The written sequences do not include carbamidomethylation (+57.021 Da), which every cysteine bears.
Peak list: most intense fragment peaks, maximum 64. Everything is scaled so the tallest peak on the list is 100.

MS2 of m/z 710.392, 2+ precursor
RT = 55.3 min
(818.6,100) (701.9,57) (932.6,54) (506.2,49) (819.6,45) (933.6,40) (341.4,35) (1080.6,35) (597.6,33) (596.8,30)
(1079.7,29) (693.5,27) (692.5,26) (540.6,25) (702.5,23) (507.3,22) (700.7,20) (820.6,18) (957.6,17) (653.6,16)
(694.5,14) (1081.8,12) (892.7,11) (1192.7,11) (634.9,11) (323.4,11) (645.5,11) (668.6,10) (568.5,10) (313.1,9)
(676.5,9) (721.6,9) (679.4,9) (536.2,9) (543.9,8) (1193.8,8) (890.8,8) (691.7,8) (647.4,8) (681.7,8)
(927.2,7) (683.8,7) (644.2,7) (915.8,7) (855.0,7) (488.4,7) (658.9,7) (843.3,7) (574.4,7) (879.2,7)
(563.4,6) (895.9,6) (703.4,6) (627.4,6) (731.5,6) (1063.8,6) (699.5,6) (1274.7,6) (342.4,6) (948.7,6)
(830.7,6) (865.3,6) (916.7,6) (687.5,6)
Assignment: NLLFNPSKPFSR (secure, 99%)
Calculated mass: 1418.7670 Da | Share of listed intensity explained: 48% | Backbone bonds with an ion: 6 of 11 | Source protein: Neurofibromin (Nf1, Q04690) | Location: 355-366 | Organism: Mus musculus | Observed mass: 1418.769 Da | Order not fixed by the main ion series: S7-R12
Matched peaks:
y6: 721.6
y7: 818.6
y8: 932.6
y9: 1079.7
y9++: 540.6
y10: 1192.7
y11++: 653.6
b3: 341.4
b6: 699.5
b3-H2O: 323.4
a5: 574.4
y4 or b9++: 506.2
precursor-H2O++: 701.9
y7 13C: 819.6
y8 13C: 933.6
y10 13C: 1193.8

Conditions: Sample organism: Mus musculus. Sample details: run type: fraction series; material: brain; extract: whole proteome, in-gel tryptic digest; fraction: 2. The digesting enzyme was trypsin. Mass spectrometer LTQ Orbitrap, fragmentation CID. Fragment masses are of low resolution, good to about 0.5 m/z.